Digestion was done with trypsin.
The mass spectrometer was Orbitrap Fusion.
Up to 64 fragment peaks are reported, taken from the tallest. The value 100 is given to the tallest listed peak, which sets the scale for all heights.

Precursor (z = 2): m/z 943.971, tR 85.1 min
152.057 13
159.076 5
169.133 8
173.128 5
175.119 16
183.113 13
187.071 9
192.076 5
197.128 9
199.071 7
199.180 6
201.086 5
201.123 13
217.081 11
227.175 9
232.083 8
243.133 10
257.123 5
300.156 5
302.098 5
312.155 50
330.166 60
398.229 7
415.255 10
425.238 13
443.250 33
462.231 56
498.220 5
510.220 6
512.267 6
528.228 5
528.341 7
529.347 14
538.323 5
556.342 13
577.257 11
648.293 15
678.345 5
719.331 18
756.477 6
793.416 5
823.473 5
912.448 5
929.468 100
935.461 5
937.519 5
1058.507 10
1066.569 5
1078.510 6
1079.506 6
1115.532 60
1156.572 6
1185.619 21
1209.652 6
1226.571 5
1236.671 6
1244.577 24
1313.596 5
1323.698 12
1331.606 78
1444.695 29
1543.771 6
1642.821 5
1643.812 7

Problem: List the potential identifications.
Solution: LSELLSEGEPIAADSRAE
Confidence: 0.99

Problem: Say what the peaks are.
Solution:
| m/z | ion |
|---|---|
| 159.076 | int. EG-CO |
| 173.128 | a2 |
| 183.113 | b2-H2O |
| 187.071 | int. EG |
| 199.071 | int. SE-H2O |
| 199.180 | int. LL-CO |
| 201.086 | y2-H2O |
| 201.123 | b2 |
| 217.081 | int. SE |
| 227.175 | int. LL |
| 243.133 | int. EL |
| 312.155 | b3-H2O |
| 330.166 | b3 |
| 415.255 | a4 |
| 425.238 | b4-H2O |
| 443.250 | b4 |
| 462.231 | y4 |
| 538.323 | b5-H2O |
| 577.257 | y5 |
| 648.293 | y6 |
| 719.331 | y7 |
| 912.448 | y9-NH3 |
| 929.468 | y9 |
| 935.461 | prec-NH3++ |
| 1058.507 | y10 |
| 1115.532 | y11 |
| 1226.571 | y12-H2O |
| 1244.577 | y12 |
| 1313.596 | y13-H2O |
| 1331.606 | y13 |
| 1444.695 | y14 |

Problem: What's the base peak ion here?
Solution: The ion at m/z 929.468 is y9, corresponding to the last 9 residues (PIAADSRAE), charge 1+.

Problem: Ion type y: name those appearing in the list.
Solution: y4, y5, y6, y7, y9, y10, y11, y12, y13 and y14.

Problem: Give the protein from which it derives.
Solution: Isethionate dissimilation regulator (iseR, Q5LQX7, Ruegeria pomeroyi), residues 251 to 268.

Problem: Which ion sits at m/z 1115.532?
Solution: The ion observed at m/z 1115.532 is y11. It represents the last 11 residues (GEPIAADSRAE), charge 1+.